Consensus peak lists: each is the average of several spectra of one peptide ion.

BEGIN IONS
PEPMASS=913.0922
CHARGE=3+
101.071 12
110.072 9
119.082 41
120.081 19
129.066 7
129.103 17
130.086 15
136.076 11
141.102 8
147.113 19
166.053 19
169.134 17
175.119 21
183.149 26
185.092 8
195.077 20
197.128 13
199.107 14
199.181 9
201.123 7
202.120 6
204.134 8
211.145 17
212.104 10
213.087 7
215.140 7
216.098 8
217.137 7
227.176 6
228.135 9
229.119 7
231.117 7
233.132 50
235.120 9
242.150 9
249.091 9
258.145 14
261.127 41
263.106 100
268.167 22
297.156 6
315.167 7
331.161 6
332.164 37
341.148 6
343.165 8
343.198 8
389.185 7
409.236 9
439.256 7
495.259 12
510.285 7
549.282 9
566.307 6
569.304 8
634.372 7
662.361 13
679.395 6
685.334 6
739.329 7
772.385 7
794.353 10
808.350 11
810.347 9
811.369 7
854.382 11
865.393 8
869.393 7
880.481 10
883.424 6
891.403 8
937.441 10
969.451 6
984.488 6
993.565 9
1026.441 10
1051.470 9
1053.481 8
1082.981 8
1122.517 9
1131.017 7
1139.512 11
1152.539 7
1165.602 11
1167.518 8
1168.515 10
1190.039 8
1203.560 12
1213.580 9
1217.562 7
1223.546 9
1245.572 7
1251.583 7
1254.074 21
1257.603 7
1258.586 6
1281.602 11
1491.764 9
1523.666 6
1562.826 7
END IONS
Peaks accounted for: y1 (147.11), y7 (772.39), b3 (331.16), y1-H2O (129.10), y1-NH3 (130.09), y2-H2O (258.15), y22-H2O 2+ (1131.02), y25-H2O 2+ (1245.57), b2-H2O (212.10), b2-NH3 (213.09), a2 (202.12), imm Q (101.07), imm F (120.08)
Hits:
1. TQTGALIMIF(no2)DSADGAADAAPAQAEEK (prob. 60%)

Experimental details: Derived from Escherichia coli. The data were collected using HCD fragmentation.